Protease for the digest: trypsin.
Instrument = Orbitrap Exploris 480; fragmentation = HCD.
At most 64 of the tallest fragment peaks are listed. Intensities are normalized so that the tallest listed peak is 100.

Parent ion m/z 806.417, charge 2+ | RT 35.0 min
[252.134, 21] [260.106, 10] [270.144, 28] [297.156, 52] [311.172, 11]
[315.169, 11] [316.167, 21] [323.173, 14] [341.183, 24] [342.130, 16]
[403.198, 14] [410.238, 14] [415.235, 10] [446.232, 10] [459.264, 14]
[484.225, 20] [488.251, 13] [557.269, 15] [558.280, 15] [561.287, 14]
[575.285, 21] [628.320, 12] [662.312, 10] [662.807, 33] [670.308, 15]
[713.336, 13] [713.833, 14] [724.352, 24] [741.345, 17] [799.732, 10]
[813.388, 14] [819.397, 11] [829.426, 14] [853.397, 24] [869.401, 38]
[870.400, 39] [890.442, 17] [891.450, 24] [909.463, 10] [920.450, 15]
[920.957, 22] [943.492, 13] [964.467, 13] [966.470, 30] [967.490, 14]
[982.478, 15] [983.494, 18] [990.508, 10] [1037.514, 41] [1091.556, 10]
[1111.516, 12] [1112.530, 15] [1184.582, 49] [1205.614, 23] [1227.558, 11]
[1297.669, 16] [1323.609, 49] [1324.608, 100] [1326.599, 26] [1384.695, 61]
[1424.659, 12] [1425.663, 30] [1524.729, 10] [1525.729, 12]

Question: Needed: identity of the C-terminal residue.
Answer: The residue is lysine (K).

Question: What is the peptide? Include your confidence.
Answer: NISLFALEYGDIEK
Conf.: 99%

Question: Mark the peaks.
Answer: y12 1384.695, b3-H2O 297.156, y10 1184.582, y9 1037.514, y8 966.470, y7 853.397, y6 724.352, y11 1297.669, b4-H2O 410.238, y5 561.287, b3 315.169